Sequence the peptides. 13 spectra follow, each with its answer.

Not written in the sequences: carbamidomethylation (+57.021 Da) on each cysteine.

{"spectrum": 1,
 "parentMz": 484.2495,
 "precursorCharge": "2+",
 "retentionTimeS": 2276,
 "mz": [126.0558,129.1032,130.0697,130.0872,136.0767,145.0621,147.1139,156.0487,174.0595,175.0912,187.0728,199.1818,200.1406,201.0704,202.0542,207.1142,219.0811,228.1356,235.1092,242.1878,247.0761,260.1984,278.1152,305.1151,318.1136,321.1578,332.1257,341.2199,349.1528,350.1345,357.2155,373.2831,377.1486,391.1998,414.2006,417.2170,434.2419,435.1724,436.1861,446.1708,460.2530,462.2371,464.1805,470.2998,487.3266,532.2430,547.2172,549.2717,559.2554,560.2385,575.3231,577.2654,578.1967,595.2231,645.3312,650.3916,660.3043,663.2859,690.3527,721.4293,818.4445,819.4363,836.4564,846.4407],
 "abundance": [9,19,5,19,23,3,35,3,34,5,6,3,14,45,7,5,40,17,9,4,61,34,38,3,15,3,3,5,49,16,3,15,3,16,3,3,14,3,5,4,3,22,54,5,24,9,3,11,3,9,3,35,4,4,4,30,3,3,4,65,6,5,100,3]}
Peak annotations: 147.1139 y1 +K | 260.1984 y2 +I | 373.2831 y3 +I | 487.3266 y4 +N | 650.3916 y5 +Y | 721.4293 y6 +A | 836.4564 y7 +D | 247.0761 b2 +MD | 318.1136 b3 +A | 595.2231 b5 +YN | 129.1032 y1-H2O | 130.0872 y1-NH3 | 242.1878 y2-H2O | 470.2998 y4-NH3 | 818.4445 y7-H2O | 819.4363 y7-NH3 | 578.1967 b5-NH3 | 219.0811 a2 | 187.0728 int DA | 200.1406 int NI-CO | 207.1142 int AY-CO | 228.1356 int NI | 235.1092 int AY | 278.1152 int YN | 341.2199 int NII | 349.1528 int AYN | 350.1345 int DAY | 391.1998 int YNI | 462.2371 int AYNI | 464.1805 int DAYN | 136.0767 imm(Y)
Proposed peptides:
1. MDAYNIIK [99%]
Mods: none
Error: -0.0 ppm
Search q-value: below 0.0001
Order taken from the database: none

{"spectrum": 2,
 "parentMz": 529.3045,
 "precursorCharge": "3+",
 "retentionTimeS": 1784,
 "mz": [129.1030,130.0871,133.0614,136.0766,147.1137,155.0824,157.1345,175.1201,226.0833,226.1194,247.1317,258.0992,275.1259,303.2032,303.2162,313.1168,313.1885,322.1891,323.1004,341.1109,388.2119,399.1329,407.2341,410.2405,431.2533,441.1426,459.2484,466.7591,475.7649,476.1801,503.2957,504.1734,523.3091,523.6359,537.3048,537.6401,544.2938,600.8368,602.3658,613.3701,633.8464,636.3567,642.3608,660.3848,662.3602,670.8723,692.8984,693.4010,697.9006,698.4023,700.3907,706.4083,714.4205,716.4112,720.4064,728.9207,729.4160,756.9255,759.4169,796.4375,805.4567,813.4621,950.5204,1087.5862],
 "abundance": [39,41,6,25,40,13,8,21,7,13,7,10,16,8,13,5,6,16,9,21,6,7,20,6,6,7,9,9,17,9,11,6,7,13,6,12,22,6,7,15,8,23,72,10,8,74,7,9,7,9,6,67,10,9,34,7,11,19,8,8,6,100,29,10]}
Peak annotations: 147.1137 y1 +K | 303.2032 y3 +GV | 759.4169 y7 | 613.3701 b5 | 714.4205 b6 +T | 642.3608 b11++ | 670.8723 b12++ +G | 720.4064 b13++ +V | 129.1030 y1-H2O | 130.0871 y1-NH3 | 706.4083 y13-H2O++ | 633.8464 b11-NH3++ | 662.3602 b12-NH3++ | 523.3091 precursor-H2O+++ | 523.6359 precursor-NH3+++
Proposed peptides:
1. RLLTETLGRQDGVK [90%]
Mods: none
Error: -1.9 ppm
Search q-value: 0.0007
Order taken from the database: R1-E5, G8-D11

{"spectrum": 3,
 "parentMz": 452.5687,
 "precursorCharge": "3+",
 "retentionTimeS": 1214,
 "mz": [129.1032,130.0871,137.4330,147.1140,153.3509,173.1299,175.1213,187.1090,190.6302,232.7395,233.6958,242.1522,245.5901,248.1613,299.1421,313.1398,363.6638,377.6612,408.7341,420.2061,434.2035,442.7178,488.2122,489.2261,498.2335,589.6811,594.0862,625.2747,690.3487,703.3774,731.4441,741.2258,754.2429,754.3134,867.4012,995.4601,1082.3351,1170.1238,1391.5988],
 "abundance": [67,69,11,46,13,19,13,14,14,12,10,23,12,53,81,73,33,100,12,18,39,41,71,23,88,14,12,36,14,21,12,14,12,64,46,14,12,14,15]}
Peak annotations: 147.1140 y1 +K | 248.1613 y2 +T | 488.2122 b4 | 625.2747 b5 +H | 313.1398 b5++ | 754.3134 b6 +E | 377.6612 b6++ | 867.4012 b7 +I | 434.2035 b7++ | 995.4601 b8 +Q | 498.2335 b8++ | 129.1032 y1-H2O | 130.0871 y1-NH3 | 489.2261 b8-H2O++ | 242.1522 int IQ
Proposed peptides:
1. SREDHEIQITK [99%]
Mods: none
Error: +0.1 ppm
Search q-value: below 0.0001
Order taken from the database: S1-D4

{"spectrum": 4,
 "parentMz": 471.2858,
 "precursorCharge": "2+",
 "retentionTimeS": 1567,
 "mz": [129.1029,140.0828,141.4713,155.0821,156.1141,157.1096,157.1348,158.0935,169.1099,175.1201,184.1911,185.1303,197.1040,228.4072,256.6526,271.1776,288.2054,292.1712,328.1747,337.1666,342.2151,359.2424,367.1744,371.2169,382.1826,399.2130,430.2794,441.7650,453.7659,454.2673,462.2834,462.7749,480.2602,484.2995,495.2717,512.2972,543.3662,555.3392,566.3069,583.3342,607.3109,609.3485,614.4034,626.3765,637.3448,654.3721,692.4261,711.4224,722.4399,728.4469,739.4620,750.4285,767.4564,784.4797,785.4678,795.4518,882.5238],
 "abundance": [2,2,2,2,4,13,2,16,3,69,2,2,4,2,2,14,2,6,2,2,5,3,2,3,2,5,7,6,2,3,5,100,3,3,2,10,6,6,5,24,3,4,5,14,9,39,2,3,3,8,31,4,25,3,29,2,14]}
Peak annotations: 175.1201 y1 +R | 288.2054 y2 +L | 359.2424 y3 +A | 430.2794 y4 +A | 543.3662 y5 +L | 614.4034 y6 +A | 728.4469 y7 +N | 785.4678 y8 +G | 328.1747 b3 +RGN | 399.2130 b4 +A | 512.2972 b5 +L | 256.6526 b5++ | 583.3342 b6 +A | 292.1712 b6++ | 654.3721 b7 +A | 767.4564 b8 +L | 157.1096 y1-H2O | 158.0935 y1-NH3 | 271.1776 y2-NH3 | 342.2151 y3-NH3 | 711.4224 y7-NH3 | 197.1040 b2-NH3 | 382.1826 b4-NH3 | 495.2717 b5-NH3 | 566.3069 b6-NH3 | 637.3448 b7-NH3 | 750.4285 b8-NH3 | 371.2169 a4 | 484.2995 a5 | 555.3392 a6 | 626.3765 a7 | 739.4620 a8 | 462.2834 precursor-H2O++ | 462.7749 precursor-NH3++ | 157.1348 int AL-CO | 185.1303 int AL
Proposed peptides:
1. RGNALAALR [99%]
Mods: none
Error: +0.4 ppm
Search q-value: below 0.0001
Order taken from the database: none

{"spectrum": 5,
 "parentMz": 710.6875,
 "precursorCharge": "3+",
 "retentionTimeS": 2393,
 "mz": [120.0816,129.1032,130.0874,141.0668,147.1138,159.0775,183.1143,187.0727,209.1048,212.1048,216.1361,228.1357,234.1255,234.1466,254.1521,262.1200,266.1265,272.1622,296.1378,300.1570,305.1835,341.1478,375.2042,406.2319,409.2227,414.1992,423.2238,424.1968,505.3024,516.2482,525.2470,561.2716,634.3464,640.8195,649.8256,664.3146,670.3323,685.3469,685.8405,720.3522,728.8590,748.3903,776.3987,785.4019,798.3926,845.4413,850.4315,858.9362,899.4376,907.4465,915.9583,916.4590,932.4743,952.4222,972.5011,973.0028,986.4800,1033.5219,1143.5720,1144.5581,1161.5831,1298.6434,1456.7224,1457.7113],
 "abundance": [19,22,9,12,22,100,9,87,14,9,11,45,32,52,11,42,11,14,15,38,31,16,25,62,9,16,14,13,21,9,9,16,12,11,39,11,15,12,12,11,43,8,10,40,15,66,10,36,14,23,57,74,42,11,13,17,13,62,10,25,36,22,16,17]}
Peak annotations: 147.1138 y1 +K | 234.1466 y2 +S | 305.1835 y3 +A | 406.2319 y4 +T | 505.3024 y5 +V | 634.3464 y6 +E | 748.3903 y7 +N | 845.4413 y8 +P | 423.2238 y8++ | 932.4743 y9 +S | 1033.5219 y10 +T | 1161.5831 y11 +Q | 1298.6434 y12 +H | 649.8256 y12++ | 685.3469 y13++ +A | 1456.7224 y14 +S | 728.8590 y14++ | 785.4019 y15++ +I | 858.9362 y16++ +F | 915.9583 y17++ +N | 972.5011 y18++ +I | 187.0727 b2 +DA | 300.1570 b3 +I | 414.1992 b4 +N | 561.2716 b5 +F | 129.1032 y1-H2O | 130.0874 y1-NH3 | 216.1361 y2-H2O | 1143.5720 y11-H2O | 1144.5581 y11-NH3 | 640.8195 y12-H2O++ | 720.3522 y14-NH3++ | 776.3987 y15-H2O++ | 850.4315 y16-NH3++ | 907.4465 y17-NH3++ | 159.0775 a2 | 272.1622 a3 | 209.1048 int AH | 212.1048 int PN | 228.1357 int IN | 234.1255 int NF-CO | 262.1200 int NF | 266.1265 int HQ | 296.1378 int SAH | 341.1478 int PNE | 375.2042 int INF | 409.2227 int ISAH | 424.1968 int SAHQ | 120.0816 imm(F) | 916.4590 y17++ 13C | 973.0028 y18++ 13C
Proposed peptides:
1. DAINFISAHQTSPNEVTASK [99%]
Mods: none
Error: +0.8 ppm
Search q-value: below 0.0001
Order taken from the database: D1-A2

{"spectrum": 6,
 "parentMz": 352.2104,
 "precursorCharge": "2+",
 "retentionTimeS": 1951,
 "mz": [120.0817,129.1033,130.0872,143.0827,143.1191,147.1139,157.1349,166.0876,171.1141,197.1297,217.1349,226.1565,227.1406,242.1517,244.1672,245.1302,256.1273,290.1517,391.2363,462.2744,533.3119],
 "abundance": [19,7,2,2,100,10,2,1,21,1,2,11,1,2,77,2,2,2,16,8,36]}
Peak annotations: 147.1139 y1 +K | 244.1672 y2 +P | 391.2363 y3 +F | 462.2744 y4 +A | 533.3119 y5 +A | 171.1141 b2 +GL | 242.1517 b3 +A | 129.1033 y1-H2O | 130.0872 y1-NH3 | 226.1565 y2-H2O | 227.1406 y2-NH3 | 143.1191 a2 | 143.0827 int AA | 217.1349 int FP-CO | 245.1302 int FP | 290.1517 int AAF | 120.0817 imm(F)
Proposed peptides:
1. GLAAFPK [99%]
Mods: none
Error: -0.3 ppm
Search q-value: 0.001
Order taken from the database: G1-L2

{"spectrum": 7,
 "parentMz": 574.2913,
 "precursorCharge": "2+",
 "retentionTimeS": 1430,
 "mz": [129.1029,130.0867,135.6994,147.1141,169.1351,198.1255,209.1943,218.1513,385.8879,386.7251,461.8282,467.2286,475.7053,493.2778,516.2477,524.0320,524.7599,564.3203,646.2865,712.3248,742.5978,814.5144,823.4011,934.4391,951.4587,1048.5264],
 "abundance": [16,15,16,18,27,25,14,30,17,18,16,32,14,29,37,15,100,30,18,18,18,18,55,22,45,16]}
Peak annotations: 147.1141 y1 +K | 218.1513 y2 +A | 493.2778 y5 +GFA | 564.3203 y6 +A | 823.4011 y9 +GSD | 951.4587 y10 +Q | 1048.5264 y11 +P | 524.7599 y11++ | 712.3248 b8 | 129.1029 y1-H2O | 130.0867 y1-NH3 | 934.4391 y10-NH3 | 467.2286 y10-H2O++ | 516.2477 y11-NH3++ | 169.1351 a2
Proposed peptides:
1. VPQGSDAGFAAK [99%]
Mods: none
Error: +1.0 ppm
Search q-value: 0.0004
Order taken from the database: G4-D6, F9-A10

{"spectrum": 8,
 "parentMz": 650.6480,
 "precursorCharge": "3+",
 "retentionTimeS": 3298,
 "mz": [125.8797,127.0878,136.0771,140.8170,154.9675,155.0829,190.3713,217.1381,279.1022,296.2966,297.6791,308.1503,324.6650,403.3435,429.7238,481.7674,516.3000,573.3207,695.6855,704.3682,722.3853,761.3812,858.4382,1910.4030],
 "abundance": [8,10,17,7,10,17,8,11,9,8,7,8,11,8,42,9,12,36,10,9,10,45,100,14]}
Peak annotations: 516.3000 y4 | 573.3207 y5 +G | 704.3682 y6 +M | 761.3812 y7 +G | 858.4382 y8 +P | 429.7238 y8++ | 217.1381 a2 | 127.0878 int PG-CO | 155.0829 int PG | 136.0771 imm(Y)
Proposed peptides:
1. MLGNPYSSLEPGMGPLMR [90%]
Mods: none
Error: +0.6 ppm
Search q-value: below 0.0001
Order taken from the database: M1-E10, P15-R18

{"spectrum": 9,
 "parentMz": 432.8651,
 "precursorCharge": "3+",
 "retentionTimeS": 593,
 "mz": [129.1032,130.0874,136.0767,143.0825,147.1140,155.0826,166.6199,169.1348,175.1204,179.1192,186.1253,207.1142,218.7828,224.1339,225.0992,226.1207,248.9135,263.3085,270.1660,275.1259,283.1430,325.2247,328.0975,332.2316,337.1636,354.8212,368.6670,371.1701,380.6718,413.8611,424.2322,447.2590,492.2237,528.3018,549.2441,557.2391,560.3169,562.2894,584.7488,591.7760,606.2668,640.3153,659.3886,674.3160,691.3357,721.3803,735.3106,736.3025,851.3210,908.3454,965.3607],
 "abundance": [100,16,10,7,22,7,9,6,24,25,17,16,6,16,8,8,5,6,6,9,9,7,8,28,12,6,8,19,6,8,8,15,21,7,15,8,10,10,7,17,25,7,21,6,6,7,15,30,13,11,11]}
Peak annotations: 147.1140 y1 +K | 332.2316 y3 +GK | 166.6199 y3++ | 447.2590 y4 +D | 224.1339 y4++ | 562.2894 y5 +D | 691.3357 y6 +E | 591.7760 y10++ | 413.8611 y11+++ +G | 606.2668 b6 | 735.3106 b7 +E | 965.3607 b9 +DD | 129.1032 y1-H2O | 130.0874 y1-NH3 | 337.1636 y6-H2O++ | 492.2237 int GRYD | 136.0767 imm(Y)
Proposed peptides:
1. GGGRYDEDDGKK [99%]
Mods: none
Error: -0.6 ppm
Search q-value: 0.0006
Order taken from the database: G3-D6, G10-K11

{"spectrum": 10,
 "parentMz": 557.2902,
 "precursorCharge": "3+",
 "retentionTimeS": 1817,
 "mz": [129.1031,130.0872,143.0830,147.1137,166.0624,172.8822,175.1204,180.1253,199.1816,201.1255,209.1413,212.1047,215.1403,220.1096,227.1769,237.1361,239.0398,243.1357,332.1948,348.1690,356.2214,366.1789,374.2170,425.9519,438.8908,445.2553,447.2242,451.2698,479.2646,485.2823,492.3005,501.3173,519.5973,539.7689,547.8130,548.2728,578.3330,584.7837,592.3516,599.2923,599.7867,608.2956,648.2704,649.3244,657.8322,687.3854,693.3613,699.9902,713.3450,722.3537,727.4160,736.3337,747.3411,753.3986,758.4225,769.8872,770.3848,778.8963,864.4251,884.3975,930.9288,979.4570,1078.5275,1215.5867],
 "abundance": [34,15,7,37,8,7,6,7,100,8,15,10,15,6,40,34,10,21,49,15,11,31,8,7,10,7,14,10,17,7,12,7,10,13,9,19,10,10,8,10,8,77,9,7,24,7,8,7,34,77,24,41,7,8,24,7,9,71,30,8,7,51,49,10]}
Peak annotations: 147.1137 y1 +K | 332.1948 y3 +GQ | 447.2242 y4 +D | 548.2728 y5 +T | 736.3337 y7 +GM | 864.4251 y8 +K | 979.4570 y9 +D | 1078.5275 y10 +V | 539.7689 y10++ | 1215.5867 y11 +H | 608.2956 y11++ | 657.8322 y12++ +V | 438.8908 y12+++ | 722.3537 y13++ +E | 778.8963 y14++ +L | 519.5973 y14+++ | 227.1769 b2 +IL | 356.2214 b3 +E | 592.3516 b5 +VH | 129.1031 y1-H2O | 130.0872 y1-NH3 | 599.2923 y11-H2O++ | 599.7867 y11-NH3++ | 649.3244 y12-NH3++ | 713.3450 y13-H2O++ | 769.8872 y14-H2O++ | 770.3848 y14-NH3++ | 199.1816 a2 | 209.1413 int VH-CO | 215.1403 int LE-CO | 237.1361 int VH | 243.1357 int LE | 348.1690 int EVH-H2O | 366.1789 int EVH | 479.2646 int LEVH
Proposed peptides:
1. ILEVHVDKGMTDGQK [99%]
Mods: none
Error: -1.0 ppm
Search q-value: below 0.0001
Order taken from the database: G9-M10, G13-Q14

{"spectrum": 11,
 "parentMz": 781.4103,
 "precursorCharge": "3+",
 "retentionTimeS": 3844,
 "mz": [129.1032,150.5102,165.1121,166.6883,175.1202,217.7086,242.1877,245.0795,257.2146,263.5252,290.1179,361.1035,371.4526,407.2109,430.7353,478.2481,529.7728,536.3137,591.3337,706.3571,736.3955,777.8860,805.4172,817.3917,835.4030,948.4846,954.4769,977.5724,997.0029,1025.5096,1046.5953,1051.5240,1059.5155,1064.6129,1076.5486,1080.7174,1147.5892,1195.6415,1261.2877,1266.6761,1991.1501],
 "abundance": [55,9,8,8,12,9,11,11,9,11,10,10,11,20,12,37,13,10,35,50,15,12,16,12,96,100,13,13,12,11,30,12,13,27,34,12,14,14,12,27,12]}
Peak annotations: 175.1202 y1 +R | 407.2109 y3 +TM | 478.2481 y4 +A | 591.3337 y5 +I | 706.3571 y6 +D | 835.4030 y7 +E | 948.4846 y8 +L | 1076.5486 y9 +Q | 1147.5892 y10 +A | 242.1877 b2 +KL | 977.5724 b9 | 1064.6129 b10 +S | 1195.6415 b11 +M | 1266.6761 b12 +A | 817.3917 y7-H2O | 1059.5155 y9-NH3 | 529.7728 y9-H2O++ | 1046.5953 b10-H2O | 245.0795 int DE | 290.1179 int ASM | 536.3137 int PPLLD
Proposed peptides:
1. KLPPLLDEASMAQLEDIATMR [99%]
Mods: none
Error: +3.0 ppm
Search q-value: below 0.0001
Order taken from the database: K1-L2, P3-A9, T19-M20

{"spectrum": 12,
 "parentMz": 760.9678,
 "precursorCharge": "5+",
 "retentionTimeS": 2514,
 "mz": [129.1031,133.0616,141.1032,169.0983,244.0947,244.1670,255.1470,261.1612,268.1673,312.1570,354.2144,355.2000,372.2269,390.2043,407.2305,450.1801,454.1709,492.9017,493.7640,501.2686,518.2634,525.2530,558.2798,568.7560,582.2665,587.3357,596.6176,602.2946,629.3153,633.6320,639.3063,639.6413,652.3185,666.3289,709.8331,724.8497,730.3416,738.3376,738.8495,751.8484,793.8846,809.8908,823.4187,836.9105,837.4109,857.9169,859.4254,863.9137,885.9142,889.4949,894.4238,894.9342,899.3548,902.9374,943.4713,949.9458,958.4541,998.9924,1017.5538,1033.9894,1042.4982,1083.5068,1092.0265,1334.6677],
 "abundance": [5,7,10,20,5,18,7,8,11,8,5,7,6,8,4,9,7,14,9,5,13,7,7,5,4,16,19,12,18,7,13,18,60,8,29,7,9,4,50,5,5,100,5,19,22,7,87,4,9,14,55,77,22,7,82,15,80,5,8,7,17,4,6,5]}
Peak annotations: 587.3357 y5 | 493.7640 y8++ +NRE | 652.3185 y11++ +GME | 709.8331 y12++ +D | 809.8908 y14++ +VT | 859.4254 y15++ +V | 943.4713 y17++ +PA | 629.3153 y17+++ | 454.1709 b4 | 582.2665 b5 +K | 899.3548 b8 +SDD | 450.1801 b8++ | 738.8495 b13++ | 492.9017 b13+++ | 525.2530 b14+++ +P | 836.9105 b15++ +V | 894.4238 b16++ +D | 596.6176 b16+++ | 958.4541 b17++ +Q | 639.3063 b17+++ | 1042.4982 b19++ +PA | 1092.0265 b20++ +V | 255.1470 y2-NH3 | 751.8484 y13-NH3++ | 998.9924 y18-NH3++ | 730.3416 b13-NH3++ | 885.9142 b16-NH3++ | 949.9458 b17-NH3++ | 1033.9894 b19-NH3++ | 141.1032 int PA-CO | 169.0983 int PA | 244.0947 int DQ | 268.1673 int PAV | 312.1570 int PVD | 639.6413 b17+++ 13C | 837.4109 b15++ 13C
Proposed peptides:
1. NSHDKSDDPNRPLPVDQPAVVTDGMENREPFAPR [90%]
Mods: none
Error: +1.4 ppm
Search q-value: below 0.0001
Order taken from the database: N1-D4, S6-D8, P9-L13, P18-A19, V21-T22, G24-E26, N27-E29, P30-R34

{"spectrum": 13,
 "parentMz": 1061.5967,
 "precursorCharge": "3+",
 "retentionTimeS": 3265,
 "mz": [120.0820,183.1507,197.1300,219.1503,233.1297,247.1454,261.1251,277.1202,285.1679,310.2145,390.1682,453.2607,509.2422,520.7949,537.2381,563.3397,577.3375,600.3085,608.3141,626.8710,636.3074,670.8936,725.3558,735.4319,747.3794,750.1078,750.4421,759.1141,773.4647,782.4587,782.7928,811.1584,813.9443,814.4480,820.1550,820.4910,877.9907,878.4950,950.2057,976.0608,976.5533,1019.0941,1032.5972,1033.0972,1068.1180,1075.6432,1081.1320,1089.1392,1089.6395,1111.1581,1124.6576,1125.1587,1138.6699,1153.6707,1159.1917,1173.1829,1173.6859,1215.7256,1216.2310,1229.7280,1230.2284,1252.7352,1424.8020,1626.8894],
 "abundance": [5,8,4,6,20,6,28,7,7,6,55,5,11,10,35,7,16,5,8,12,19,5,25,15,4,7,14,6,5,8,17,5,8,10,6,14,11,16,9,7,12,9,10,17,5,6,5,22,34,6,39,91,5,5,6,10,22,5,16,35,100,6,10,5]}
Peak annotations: 725.3558 y6 | 285.1679 b2 +RQ | 453.2607 b4 +PA | 735.4319 b7 +GPK | 520.7949 b10++ +PAH | 1153.6707 b11 +I | 577.3375 b11++ | 1252.7352 b12 +V | 626.8710 b12++ | 1626.8894 b16 | 813.9443 b16++ | 877.9907 b17++ +K | 976.0608 b19++ +PV | 1032.5972 b20++ +L | 1089.1392 b21++ +L | 1124.6576 b22++ +A | 1173.1829 b23++ +P | 1229.7280 b24++ +I | 310.2145 int PVL | 390.1682 int PYE | 537.2381 int PYEF | 600.3085 int PIPYE | 636.3074 int PYEFV | 747.3794 int PIPYEF | 120.0820 imm(F) | 814.4480 b16++ 13C | 878.4950 b17++ 13C | 1033.0972 b20++ 13C | 1089.6395 b21++ 13C | 1125.1587 b22++ 13C | 1173.6859 b23++ 13C | 1230.2284 b24++ 13C
Proposed peptides:
1. RQPAGPKPAHIVSGTEKPVLLAPIPYEFVA [90%]
Mods: none
Error: +1.0 ppm
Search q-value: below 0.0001
Order taken from the database: R1-Q2, P3-A4, G5-K7, P8-H10, S13-E16, P18-V19, P25-A30

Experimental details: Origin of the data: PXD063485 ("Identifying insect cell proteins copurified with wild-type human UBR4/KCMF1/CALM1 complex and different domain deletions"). This sample is of Trichoplusia ni origin. Conditions of this sample: strain: High Five cells; material: purified recombinant human UBR4/KCMF1/CALM1 complex with copurified insect proteins; extract: HisTrap affinity and size-exclusion purification. Proteolysis: trypsin. Acquisition: HCD on Orbitrap Exploris 480.